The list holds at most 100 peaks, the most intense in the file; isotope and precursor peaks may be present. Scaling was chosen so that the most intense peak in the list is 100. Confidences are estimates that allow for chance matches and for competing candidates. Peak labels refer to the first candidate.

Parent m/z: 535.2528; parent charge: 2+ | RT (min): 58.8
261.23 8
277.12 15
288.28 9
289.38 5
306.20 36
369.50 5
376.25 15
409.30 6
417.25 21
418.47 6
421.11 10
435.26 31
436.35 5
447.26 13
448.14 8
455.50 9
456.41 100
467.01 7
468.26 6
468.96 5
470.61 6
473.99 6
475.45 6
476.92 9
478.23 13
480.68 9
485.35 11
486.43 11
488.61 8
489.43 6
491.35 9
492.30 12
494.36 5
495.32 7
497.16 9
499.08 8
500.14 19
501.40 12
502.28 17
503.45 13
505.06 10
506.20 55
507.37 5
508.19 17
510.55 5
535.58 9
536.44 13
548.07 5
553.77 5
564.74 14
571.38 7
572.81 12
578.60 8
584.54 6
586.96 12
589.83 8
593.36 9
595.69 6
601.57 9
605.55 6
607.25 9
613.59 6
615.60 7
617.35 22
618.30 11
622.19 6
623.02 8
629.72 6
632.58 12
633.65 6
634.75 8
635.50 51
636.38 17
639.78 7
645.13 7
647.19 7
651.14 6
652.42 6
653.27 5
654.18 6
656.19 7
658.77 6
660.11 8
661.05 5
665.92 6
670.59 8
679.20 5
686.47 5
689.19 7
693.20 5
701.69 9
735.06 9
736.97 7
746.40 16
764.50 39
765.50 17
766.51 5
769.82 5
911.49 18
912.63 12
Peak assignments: b3-H2O or y2-H2O at 288.28, y2 or b3 at 306.20, b4-H2O or y3-H2O at 417.25, y3 or b4 at 435.26, y7^2+ at 456.41, b6-H2O or y5-H2O at 617.35, y5 at 635.50, y5 iso1 at 636.38, b7-H2O or y6-H2O at 746.40, y6 at 764.50, y6 iso1 at 765.50, y7 at 911.49, y7 iso1 at 912.63
Plausible peptides:
- SAFEVTEMR 0.99
PTMs: none | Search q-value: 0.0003 | Stretches of unproven order: S1-A2, V5-R9

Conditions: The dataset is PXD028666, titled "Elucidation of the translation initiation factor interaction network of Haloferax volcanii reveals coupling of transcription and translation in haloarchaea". Sample source (organism): Haloferax volcanii. Proteolytic enzyme: trypsin. Fragmentation was carried out by CID, with LTQ Orbitrap Velos as the instrument. Expect fragment mass errors of up to 0.5 m/z.